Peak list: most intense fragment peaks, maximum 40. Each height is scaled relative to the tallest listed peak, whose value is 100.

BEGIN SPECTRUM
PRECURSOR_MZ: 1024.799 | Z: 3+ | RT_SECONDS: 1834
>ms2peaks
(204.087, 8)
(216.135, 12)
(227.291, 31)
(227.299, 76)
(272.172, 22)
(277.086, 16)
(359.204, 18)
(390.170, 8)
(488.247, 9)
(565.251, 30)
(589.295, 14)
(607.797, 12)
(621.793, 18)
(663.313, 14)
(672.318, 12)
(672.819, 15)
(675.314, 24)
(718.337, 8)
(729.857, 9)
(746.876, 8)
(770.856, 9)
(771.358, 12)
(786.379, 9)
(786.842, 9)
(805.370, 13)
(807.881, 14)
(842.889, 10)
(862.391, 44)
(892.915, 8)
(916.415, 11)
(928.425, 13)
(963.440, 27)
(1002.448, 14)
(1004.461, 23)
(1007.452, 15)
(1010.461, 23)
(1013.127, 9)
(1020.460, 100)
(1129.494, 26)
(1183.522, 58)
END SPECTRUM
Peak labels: 272.17 y2 +PR; 359.20 y3 +S; 488.25 y4 +E; 589.30 y5 +T; 718.34 y6 +E; 805.37 y7 +S; 862.39 y8 +G; 963.44 y9 +T; 1020.46 y10 +G; 1183.52 y11 +Y; 786.84 y16++; 277.09 b2 +M(+15.99)E; 390.17 b3 +L; 675.31 b5 +ER; 1129.49 b10; 565.25 b10++; 621.79 b11++ +I; 672.32 b12++ +T; 807.88 b15++ +R(+0.98)GG; 1002.45 y10-H2O; 663.31 b12-H2O++; 770.86 b14-NH3++; 842.89 b16-NH3++; 892.92 b17-H2O++; 672.82 b12++ isotope; 771.36 b14-NH3++ isotope
Assignment: M(+15.99)ELERPGGNEITR(+0.98)GGSTSYGTGSETESPR (prob. 0.99)
Modifications: oxidation on M1 and citrullination on R13
Calculated monoisotopic mass: 3071.3738 Da
Intensity explained: 68%
Order not shown by the fragments: M1-E2, E4-R5, P6-E10, S16-S18, P28-R29

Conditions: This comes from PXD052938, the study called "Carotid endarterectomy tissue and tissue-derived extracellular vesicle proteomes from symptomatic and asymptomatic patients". The sample originates from Homo sapiens. Protease: trypsin. For these measurements the instrument was Orbitrap Exploris 480 and fragmentation was done by HCD.